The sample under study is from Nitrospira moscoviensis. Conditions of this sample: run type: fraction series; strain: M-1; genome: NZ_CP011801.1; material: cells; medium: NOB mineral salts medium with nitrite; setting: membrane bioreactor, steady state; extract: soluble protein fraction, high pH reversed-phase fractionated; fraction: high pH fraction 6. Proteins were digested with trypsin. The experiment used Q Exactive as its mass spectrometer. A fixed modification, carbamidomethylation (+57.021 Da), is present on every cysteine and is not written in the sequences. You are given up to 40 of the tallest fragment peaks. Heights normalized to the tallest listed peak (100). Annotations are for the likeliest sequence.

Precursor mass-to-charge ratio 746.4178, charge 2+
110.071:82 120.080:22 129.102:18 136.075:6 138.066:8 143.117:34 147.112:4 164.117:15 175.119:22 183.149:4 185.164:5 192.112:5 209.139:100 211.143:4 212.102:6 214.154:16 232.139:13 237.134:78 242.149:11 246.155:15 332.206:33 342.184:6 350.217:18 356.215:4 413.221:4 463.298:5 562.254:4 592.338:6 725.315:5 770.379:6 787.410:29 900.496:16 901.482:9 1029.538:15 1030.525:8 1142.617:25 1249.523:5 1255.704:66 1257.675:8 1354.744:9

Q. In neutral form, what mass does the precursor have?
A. That works out to 1490.821 Da: (m/z − 1.00728) × 2.

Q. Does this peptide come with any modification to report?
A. No, none to report.

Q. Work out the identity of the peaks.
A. 110.071: immonium H, 175.119: y1, 183.149: int. LP-CO, 209.139: a2, 211.143: int. LP, 237.134: b2, 246.155: y2, 332.206: b3-H2O, 342.184: int. LPM, 350.217: b3, 356.215: int. ILE, 413.221: int. PMIA, 463.298: b4, 592.338: b5, 770.379: y7-NH3, 787.410: y7, 900.496: y8, 1029.538: y9, 1142.617: y10, 1255.704: y11

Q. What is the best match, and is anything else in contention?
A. HVILELPMIAEAR
Assignment confidence: 99%
Also possible: -